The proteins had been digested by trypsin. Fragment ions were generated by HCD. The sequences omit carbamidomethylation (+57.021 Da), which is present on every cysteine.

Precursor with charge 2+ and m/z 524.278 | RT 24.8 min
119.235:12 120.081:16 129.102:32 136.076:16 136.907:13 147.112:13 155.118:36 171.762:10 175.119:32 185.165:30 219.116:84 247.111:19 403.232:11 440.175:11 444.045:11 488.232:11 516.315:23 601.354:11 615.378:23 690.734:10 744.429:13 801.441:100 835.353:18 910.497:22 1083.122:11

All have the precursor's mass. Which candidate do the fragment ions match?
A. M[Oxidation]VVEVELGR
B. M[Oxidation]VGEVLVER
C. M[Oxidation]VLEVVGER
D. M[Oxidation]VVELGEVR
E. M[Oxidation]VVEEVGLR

Option B: M[Oxidation]VGEVLVER.

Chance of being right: 99%
Fragment ions:
175.119 y1
219.116 a2
247.111 b2
403.232 y3
516.315 y4
615.378 y5
744.429 y6
801.441 y7